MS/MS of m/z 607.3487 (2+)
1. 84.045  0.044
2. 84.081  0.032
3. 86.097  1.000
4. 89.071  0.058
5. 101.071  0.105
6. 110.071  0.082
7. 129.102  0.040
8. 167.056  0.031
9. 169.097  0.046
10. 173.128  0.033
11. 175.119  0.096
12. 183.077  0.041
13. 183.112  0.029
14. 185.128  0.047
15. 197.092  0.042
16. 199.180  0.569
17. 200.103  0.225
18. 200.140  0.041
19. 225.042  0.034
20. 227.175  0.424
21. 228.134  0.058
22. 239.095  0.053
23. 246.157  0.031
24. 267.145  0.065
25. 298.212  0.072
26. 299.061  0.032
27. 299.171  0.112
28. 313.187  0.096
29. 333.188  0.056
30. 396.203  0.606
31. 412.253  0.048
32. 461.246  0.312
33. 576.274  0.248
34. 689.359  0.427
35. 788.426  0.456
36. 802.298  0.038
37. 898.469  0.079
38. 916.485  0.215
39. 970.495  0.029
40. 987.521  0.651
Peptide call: ILAQVLDQSAR, 99%
PTMs: none
Chemical formula: C52H92N16O17
Mass error: +0.2 ppm
Explained intensity: 81%
Cleavages seen: 9 of 10
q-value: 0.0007
Source protein: Programmed cell death protein 5 (Pdcd5, P56812)
Assigned peaks: 175.119 -> y1, 246.157 -> y2, 333.188 -> y3, 461.246 -> y4, 576.274 -> y5, 689.359 -> y6, 788.426 -> y7, 916.485 -> y8, 987.521 -> y9, 227.175 -> b2, 298.212 -> b3, 898.469 -> y8-H2O, 970.495 -> y9-NH3, 199.180 -> a2, 185.128 -> internal-LA, 200.103 -> internal-AQ, 200.140 -> internal-QV-CO, 228.134 -> internal-QV, 299.171 -> internal-AQV, 313.187 -> internal-LAQ, 412.253 -> internal-LAQV, 84.045 -> imm Q-NH3, 86.097 -> imm L/I, 101.071 -> imm Q

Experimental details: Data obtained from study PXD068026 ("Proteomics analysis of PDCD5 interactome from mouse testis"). The material is from Mus musculus. Conditions of this sample: material: testis; genotype: wild type; extract: PDCD5 immunoprecipitate. The proteins were cleaved with trypsin. Mass spectrometer used: Q Exactive Plus. Multiply charged fragments may be listed at their singly charged m/z, since the data were charge-deconvoluted.